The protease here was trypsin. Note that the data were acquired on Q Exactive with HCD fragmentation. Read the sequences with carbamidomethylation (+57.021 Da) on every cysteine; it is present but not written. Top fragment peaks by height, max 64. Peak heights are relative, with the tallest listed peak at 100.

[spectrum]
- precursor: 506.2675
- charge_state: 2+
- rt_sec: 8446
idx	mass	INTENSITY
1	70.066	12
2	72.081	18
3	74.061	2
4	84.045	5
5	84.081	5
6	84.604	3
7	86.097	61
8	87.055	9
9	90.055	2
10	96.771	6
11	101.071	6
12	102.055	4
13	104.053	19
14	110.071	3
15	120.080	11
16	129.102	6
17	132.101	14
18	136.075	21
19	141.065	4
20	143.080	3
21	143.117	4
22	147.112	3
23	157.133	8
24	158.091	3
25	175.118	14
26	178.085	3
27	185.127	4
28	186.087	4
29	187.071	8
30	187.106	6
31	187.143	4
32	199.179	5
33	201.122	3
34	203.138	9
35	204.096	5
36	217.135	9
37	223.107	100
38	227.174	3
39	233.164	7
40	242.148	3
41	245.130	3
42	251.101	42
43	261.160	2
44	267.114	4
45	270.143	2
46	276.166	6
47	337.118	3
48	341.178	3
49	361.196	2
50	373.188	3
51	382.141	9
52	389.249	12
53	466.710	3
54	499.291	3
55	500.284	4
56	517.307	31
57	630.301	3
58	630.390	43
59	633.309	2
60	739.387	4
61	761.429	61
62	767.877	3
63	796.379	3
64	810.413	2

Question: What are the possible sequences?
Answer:
1) SYMLQLTR, probability 99%

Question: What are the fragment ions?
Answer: [(74.06, "immonium T"), (84.05, "immonium Q-NH3"), (86.10, "immonium L/I"), (101.07, "immonium Q"), (104.05, "immonium M"), (136.08, "immonium Y"), (158.09, "y1-NH3"), (175.12, "y1"), (217.14, "int ML-CO"), (223.11, "a2"), (242.15, "int LQ"), (245.13, "int ML"), (251.10, "b2"), (276.17, "y2"), (373.19, "int MLQ"), (382.14, "b3"), (389.25, "y3"), (499.29, "y4-H2O"), (500.28, "y4-NH3"), (517.31, "y4"), (630.39, "y5"), (761.43, "y6")]

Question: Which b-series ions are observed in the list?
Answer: b2 and b3.

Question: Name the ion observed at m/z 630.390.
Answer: The peak at m/z 630.390 belongs to y5, i.e. the last 5 residues (LQLTR), charge 1+.

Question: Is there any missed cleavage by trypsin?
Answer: Missed cleavages: none.

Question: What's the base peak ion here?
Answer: m/z 223.107 is identified as a2, representing the first 2 residues (SY), charge 1+, minus CO.